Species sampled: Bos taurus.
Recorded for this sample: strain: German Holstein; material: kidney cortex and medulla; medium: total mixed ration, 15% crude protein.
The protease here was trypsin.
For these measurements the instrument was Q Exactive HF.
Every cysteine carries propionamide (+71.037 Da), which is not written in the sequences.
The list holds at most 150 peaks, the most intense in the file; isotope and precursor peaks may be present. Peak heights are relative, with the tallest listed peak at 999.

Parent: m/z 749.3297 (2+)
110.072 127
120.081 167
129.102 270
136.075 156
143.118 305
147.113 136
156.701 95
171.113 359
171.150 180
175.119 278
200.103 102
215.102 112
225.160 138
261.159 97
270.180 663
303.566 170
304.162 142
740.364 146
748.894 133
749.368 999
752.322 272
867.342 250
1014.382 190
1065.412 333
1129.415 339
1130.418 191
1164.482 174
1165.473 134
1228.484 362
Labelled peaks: 175.119 is y(1), 304.162 is y(2), 752.322 is y(6), 867.342 is y(7), 1014.382 is y(8), 1129.415 is y(9), 1228.484 is y(10), 171.113 is b(2), 270.180 is b(3), 1065.412 is y(9)-CH4SO, 1164.482 is y(10)-CH4SO, 143.118 is a(2), 215.102 is internal VD, 120.081 is F immonium, 1130.418 is y(9) isotope
Rank 1: GLVVDM(ox)DGFDEER [near certain]
Mods: oxidation on M6; Matched intensity: 59%; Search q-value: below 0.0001; Precursor neutral mass: 1496.645 Da; Order taken from the database: G1-L2, G8-E11